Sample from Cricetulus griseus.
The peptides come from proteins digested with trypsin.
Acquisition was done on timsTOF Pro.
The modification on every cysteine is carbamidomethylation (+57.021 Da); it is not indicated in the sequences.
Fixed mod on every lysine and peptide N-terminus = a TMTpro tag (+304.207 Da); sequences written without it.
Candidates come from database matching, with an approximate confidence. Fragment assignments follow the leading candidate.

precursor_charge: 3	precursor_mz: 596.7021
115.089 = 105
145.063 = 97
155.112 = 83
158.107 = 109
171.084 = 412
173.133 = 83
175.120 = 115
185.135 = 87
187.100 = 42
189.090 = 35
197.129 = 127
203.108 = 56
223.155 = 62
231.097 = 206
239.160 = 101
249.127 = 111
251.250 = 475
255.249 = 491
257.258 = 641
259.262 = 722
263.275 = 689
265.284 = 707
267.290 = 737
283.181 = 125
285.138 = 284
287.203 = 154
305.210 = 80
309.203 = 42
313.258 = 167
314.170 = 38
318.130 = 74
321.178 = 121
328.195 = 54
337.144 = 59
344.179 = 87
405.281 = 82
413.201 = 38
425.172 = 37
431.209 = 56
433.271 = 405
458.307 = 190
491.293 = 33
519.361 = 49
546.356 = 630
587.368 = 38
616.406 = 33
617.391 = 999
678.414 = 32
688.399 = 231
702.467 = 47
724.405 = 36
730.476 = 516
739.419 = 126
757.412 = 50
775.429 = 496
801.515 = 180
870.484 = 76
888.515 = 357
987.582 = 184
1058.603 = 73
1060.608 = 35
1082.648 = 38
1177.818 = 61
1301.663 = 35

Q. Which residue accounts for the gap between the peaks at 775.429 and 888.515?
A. The step is 113.086; leucine or isoleucine (L/I) has residue mass 113.084 and matches it.

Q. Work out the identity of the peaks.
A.
* 175.120 = y1
* 314.170 = internal ELA
* 318.130 = internal STE
* 328.195 = y3-17
* 344.179 = internal TEL
* 405.281 = a1
* 433.271 = b1
* 458.307 = y4
* 546.356 = b2
* 617.391 = b3
* 678.414 = y13^2
* 688.399 = y6
* 730.476 = b4
* 757.412 = y7-18
* 775.429 = y7
* 801.515 = b5
* 888.515 = y8
* 987.582 = y9

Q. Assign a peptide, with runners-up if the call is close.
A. QIALAVLSTELAVR
Posterior probability: 99%

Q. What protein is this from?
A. Multifunctional protein CAD (Cad, A0A9J7GDP4), residues 875 to 888; number of other genes with the same peptide: 1.